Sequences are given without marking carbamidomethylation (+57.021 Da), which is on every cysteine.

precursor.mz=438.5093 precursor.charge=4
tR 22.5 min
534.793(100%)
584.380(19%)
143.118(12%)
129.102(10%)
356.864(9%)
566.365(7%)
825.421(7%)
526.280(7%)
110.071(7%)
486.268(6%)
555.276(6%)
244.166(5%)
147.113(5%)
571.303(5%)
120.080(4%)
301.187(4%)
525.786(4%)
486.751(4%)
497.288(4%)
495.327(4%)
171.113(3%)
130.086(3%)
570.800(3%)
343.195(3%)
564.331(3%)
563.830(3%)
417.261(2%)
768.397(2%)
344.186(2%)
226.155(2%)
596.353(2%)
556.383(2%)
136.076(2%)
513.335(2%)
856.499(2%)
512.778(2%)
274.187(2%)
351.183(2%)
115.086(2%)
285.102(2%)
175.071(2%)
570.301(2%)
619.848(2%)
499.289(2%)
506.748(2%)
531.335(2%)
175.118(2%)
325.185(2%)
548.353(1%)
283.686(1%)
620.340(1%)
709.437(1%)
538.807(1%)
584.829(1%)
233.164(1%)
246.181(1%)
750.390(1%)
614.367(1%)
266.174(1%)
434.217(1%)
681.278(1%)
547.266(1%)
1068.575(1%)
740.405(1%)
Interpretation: KLIGTAVPQRTSPTGPK, 0.99
Modifications: none | Intensity explained: 71% | Backbone bonds with an ion: 9 of 16 | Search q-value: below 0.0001 | Observed mass: 1750.008 Da | Order not shown by the fragments: K1-T5, Q9-R10, T11-S12, P13-T14
Fragment ions: 147.113 = y1+, 244.166 = y2+, 301.187 = y3+, 499.289 = y5+, 344.186 = y7++, 486.268 = y9++, 1068.575 = y10+, 534.793 = y10++, 356.864 = y10+++, 619.848 = y12++, 513.335 = b5+, 584.380 = b6+, 129.102 = y1-H2O+, 130.086 = y1-NH3+, 226.155 = y2-H2O+, 525.786 = y10-H2O++, 526.280 = y10-NH3++, 495.327 = b5-H2O+, 566.365 = b6-H2O+, 283.686 = b6-H2O++, 556.383 = a6+, 143.118 = int. IG-CO, 171.113 = int. IG, 325.185 = int. VPQ, 343.195 = int. IGTA, 570.301 = int. PQRTS

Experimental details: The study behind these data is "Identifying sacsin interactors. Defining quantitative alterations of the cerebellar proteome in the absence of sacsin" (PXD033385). Species listed for the study: Homo sapiens and Mus musculus. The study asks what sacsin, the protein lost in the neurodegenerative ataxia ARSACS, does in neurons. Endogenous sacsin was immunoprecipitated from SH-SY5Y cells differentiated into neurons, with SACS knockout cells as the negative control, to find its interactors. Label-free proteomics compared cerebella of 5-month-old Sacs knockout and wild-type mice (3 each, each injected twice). The sample: strain: C57BL/6; material: cerebellum; genotype: wild type; extract: whole tissue lysate (8 M urea); method: Orbitrap Exploris 480. Proteins were cut into peptides with trypsin. Ions fragmented via HCD.